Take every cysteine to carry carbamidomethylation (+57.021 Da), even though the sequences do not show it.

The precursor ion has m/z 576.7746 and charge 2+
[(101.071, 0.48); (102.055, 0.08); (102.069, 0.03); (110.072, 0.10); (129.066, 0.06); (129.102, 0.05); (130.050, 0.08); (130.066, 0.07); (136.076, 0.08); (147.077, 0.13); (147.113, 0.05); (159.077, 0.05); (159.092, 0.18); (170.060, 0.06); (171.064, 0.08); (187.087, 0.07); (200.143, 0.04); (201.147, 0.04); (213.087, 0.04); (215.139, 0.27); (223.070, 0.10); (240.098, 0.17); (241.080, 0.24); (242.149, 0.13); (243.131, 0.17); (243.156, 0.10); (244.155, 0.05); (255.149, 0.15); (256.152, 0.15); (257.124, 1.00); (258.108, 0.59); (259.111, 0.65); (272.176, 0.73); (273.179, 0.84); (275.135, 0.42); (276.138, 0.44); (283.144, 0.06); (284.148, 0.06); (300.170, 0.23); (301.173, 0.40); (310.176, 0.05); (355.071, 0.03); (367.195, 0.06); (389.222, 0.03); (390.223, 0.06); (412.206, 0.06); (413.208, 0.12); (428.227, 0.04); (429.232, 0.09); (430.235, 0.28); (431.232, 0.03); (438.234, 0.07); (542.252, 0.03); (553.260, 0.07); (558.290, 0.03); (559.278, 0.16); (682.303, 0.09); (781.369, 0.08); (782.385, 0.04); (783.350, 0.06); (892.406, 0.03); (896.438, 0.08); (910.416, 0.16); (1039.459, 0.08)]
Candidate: LEEVEDAGYK [strong]
Modifications: none
Precursor error: +0.0 ppm
Bond coverage: 9 of 9
Order not fixed by the main ion series: none
Ions assigned:
* 102.06 = imm. E
* 129.10 = y(1)-H2O
* 136.08 = imm. Y
* 147.11 = y(1)
* 215.14 = a(2)
* 243.13 = b(2)
* 310.18 = y(2)
* 367.20 = y(3)
* 438.23 = y(4)
* 553.26 = y(5)
* 682.30 = y(6)
* 781.37 = y(7)
* 892.41 = y(8)-H2O
* 910.42 = y(8)
* 1039.46 = y(9)

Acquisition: Protein cleavage by trypsin. Spectra from Q Exactive HF, fragmentation method HCD.